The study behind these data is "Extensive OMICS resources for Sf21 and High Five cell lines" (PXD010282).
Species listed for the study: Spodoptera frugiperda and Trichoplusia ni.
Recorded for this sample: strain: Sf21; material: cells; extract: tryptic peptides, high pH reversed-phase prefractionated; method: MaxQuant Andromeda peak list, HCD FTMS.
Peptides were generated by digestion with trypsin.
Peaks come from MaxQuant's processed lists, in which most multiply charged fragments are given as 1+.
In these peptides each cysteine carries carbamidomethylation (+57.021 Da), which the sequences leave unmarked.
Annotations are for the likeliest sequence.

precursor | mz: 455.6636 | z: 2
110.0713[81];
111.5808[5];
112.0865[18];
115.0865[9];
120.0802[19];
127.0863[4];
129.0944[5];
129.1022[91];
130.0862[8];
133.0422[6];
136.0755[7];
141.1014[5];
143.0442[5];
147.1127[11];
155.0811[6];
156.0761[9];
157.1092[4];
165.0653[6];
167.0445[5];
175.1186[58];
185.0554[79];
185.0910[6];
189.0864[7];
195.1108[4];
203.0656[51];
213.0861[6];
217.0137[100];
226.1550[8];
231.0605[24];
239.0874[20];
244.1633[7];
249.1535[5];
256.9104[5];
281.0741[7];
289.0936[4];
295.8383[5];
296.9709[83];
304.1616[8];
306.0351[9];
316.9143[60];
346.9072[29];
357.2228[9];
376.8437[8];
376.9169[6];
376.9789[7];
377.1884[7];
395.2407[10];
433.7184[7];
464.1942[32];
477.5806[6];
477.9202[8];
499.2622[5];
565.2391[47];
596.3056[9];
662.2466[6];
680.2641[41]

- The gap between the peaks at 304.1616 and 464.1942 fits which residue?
  The separation is 160.0326, consistent with cysteine (C) with carbamidomethylation at residue mass 160.0306.

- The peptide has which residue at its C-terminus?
  Arginine (R)

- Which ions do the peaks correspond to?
  175.12 = y1 +R | 304.16 = y2 +E | 464.19 = y3 +C | 565.24 = y4 +T | 680.26 = y5 +D | 231.06 = b2 +DD | 157.11 = y1-H2O | 203.07 = a2 | 112.09 = Imm-R-NH3 | 133.04 = Imm-C(cam)

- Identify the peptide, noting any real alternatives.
  DDDTCER
Match confidence: confident
Also possible: none

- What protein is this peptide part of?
  Mediator of DNA damage checkpoint protein 1 (LOC118266838, A0A9R0E560, Spodoptera frugiperda), residues 736 to 742 (shared; other genes: 2).

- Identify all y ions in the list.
  y1, y2, y3, y4 and y5.

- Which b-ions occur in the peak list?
  b2.

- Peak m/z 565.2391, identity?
  m/z 565.2391 represents y4, namely the last 4 residues (TCER), charge 1+.